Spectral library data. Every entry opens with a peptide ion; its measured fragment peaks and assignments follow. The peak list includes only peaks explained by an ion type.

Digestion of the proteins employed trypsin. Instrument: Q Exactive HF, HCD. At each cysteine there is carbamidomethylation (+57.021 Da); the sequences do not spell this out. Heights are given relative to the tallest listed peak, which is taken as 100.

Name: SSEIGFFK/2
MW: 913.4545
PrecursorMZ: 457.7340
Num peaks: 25
120.0814 93 imm F
129.1028 58 y1-H2O
130.0872 29 y1-NH3
143.1189 37 internal IG-CO
147.0771 78 a2
147.1136 67 y1
157.0612 38 b2-H2O
171.1128 11 internal IG
175.0717 55 b2
189.0876 17 internal SE-CO
199.0731 16 internal SE-H2O
217.0842 18 internal SE
276.1720 11 y2-H2O
282.1453 10 internal EIG-H2O
286.1039 40 b3-H2O
294.1824 82 y2
300.1583 9 internal EIG
304.1178 10 b3
318.1808 15 internal IGF
441.2504 27 y3
498.2722 100 y4
611.3562 75 y5
722.3966 22 y6-H2O
740.3970 43 y6
827.4217 24 y7
Confidence: very strong

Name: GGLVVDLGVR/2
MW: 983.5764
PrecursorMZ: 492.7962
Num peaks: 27
143.1181 2 internal GL-CO
158.0933 2 y1-NH3
171.1132 1 internal GL
171.1498 9 internal VV-CO
175.1195 12 y1
185.1651 10 internal LV-CO
199.1441 4 internal VV
200.1398 10 a3
213.1597 3 internal LV
228.1346 50 b3
257.1631 2 y2-NH3
270.1827 1 internal GLV
274.1893 2 y2
286.1417 3 internal DLG
299.2088 13 a4
314.1809 5 y3-NH3
327.2037 11 b4
331.2097 8 y3
385.2094 2 internal VDLG
427.2667 3 y4-NH3
444.2938 53 y4
484.2838 2 prec-NH3²⁺
542.2956 2 y5-NH3
559.3201 51 y5
641.3674 1 y6-NH3
658.3876 100 y6
757.4570 46 y7
Confidence: very strong